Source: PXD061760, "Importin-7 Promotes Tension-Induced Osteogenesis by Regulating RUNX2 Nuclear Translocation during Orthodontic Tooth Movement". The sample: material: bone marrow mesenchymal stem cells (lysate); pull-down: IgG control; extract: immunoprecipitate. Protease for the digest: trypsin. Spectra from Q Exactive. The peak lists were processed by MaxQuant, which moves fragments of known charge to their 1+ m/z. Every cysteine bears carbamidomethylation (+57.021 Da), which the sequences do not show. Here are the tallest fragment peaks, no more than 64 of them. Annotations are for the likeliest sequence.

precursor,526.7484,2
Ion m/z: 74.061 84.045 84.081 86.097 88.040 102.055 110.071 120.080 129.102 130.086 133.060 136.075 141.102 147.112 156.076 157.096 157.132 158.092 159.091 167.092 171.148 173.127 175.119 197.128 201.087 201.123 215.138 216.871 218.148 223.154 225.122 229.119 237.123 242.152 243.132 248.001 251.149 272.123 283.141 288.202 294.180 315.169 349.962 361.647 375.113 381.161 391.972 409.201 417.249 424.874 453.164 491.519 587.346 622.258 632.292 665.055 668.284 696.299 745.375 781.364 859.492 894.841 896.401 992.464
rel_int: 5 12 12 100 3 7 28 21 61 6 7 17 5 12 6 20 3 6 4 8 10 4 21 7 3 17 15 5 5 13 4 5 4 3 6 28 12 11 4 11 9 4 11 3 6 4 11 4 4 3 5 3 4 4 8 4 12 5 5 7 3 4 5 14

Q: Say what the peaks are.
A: 147.112 (y1); 294.180 (y2); 409.201 (y3); 668.284 (y6); 781.364 (y7); 896.401 (y8); 157.096 (b2); 272.123 (b3); 130.086 (y1-NH3); 129.102 (a2); 375.113 (internal-SGN(+0.98)D); 84.081 (imm(K-NH3)); 86.097 (imm(L/I)); 88.040 (imm(D)); 120.080 (imm(F))

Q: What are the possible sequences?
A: GVDLSGN(+0.98)DFK
ID confidence: 0.95

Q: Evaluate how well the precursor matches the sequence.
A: The calculated m/z comes out at 526.7484, for an error of 0.0 ppm.

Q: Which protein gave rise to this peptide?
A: Protein flightless-1 homolog (Flii, Q5RKI5), residues 12 to 21.

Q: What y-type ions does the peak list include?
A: y1, y2, y3, y6, y7 and y8.

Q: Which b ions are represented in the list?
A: b2 and b3.